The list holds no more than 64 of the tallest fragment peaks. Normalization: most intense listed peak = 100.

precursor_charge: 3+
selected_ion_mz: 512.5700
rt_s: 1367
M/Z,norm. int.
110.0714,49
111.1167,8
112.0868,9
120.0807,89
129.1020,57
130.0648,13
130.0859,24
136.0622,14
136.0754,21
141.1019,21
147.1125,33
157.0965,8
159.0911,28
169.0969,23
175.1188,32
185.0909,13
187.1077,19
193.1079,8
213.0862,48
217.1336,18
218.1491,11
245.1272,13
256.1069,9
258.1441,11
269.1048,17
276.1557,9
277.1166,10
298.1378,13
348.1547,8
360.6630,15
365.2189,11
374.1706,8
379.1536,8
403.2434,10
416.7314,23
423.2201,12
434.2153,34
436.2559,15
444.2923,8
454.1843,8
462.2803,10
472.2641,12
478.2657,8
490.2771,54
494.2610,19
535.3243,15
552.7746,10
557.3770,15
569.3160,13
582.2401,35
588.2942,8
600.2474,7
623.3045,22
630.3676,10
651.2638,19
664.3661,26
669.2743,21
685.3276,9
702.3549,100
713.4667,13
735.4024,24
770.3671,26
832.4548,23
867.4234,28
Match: HMQGGASPFEAFEK [99%]
Mods: none
Formula: C68H98N18O21S
Calculated monoisotopic mass: 1534.6875 Da
Error: +0.5 ppm
Share of listed intensity explained: 41%
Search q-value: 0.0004
From protein: Signal peptide peptidase A (sppA, A0A0H3C8B4)
Location: 529-542
Observed mass: 1534.688 Da
Interpreted peaks:
110.0714: imm H
120.0807: imm F
129.1020: y_1-H2O
130.0859: y_1-NH3
147.1125: y_1
256.1069: b_5++
258.1441: y_2-H2O
269.1048: b_2
276.1557: y_2
348.1547: internal-FEA
374.1706: internal-PFE
379.1536: b_3-H2O
423.2201: y_3
434.2153: y_7++
454.1843: b_4
494.2610: y_4
582.2401: b_6
623.3045: y_5
651.2638: b_7-H2O
669.2743: b_7
770.3671: y_6
867.4234: y_7
Probably mixed in: RVFSPDPAEVAFAK (3+, m/z 511.94): y_2 218.1491, y_3 365.2189, b_3 403.2434, y_4 436.2559, b_4 490.2771, y_5 535.3243, y_6 664.3661, b_6 702.3549, y_7 735.4024, y_8 832.4548

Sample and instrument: Sample: Caulobacter vibrioides NA1000. The sample: strain: NA1000; material: cells; genotype: wild type; time: exponential phase; medium: PYE; extract: SCX fraction, IMAC phosphopeptide enrichment. The digestion used trypsin. Instrument = Q Exactive; fragmentation = HCD.